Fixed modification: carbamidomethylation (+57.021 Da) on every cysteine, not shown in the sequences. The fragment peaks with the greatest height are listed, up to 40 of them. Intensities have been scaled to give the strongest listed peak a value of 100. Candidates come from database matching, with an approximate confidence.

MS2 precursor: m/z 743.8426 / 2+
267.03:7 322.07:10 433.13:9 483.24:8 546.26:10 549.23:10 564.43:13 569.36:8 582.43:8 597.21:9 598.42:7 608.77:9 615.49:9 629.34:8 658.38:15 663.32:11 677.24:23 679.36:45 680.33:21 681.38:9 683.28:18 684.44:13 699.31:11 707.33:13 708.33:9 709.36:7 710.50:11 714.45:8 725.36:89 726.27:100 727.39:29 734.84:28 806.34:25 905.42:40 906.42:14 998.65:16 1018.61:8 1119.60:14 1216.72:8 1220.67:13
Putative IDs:
  EHTTIVEGAGDSDR 99%
PTMs: none | Chemical formula: C59H95N19O26 | Calculated mass: 1485.6696 Da | Share of listed intensity explained: 37% | Bond coverage: 8 of 13 | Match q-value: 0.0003 | Protein: Chaperonin GroEL (groEL, A0A7V9ZA54) | Species: Thermaerobacillus caldiproteolyticus | Measured neutral mass: 1485.671 Da | Stretches of unproven order: G8-A9, G10-R14
Assignments: 549.23 -> y5; 677.24 -> y7; 806.34 -> y8; 905.42 -> y9; 1018.61 -> y10; 1119.60 -> y11; 1220.67 -> y12; 679.36 -> y13^2; 267.03 -> b2; 582.43 -> b5; 681.38 -> b6; 564.43 -> b5-H2O; 663.32 -> b6-H2O; 734.84 -> precursor-H2O^2; 906.42 -> y9 isotope

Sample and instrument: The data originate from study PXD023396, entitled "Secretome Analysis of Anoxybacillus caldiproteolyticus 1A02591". The sample comes from Thermaerobacillus caldiproteolyticus. Culture supernatant after 12 h at 55°C in casein medium; proteins precipitated with TCA/acetone, denatured in guanidine-HCl, reduced, alkylated, trypsin digested, ZipTip C18 desalted; LC-MS/MS on LTQ Orbitrap Elite. Sample conditions: strain: 1A02591; material: culture supernatant (secretome); medium: casein medium (0.3% casein, 0.2% yeast extract, artificial seawater, pH 7.5); time: 12 h growth at 55°C; extract: TCA/acetone precipitated proteins, trypsin digest; genome: JAEILW000000000. Protease for the digest: trypsin. Acquisition: CID on LTQ Orbitrap Elite. Fragment m/z values are accurate only to about 0.5.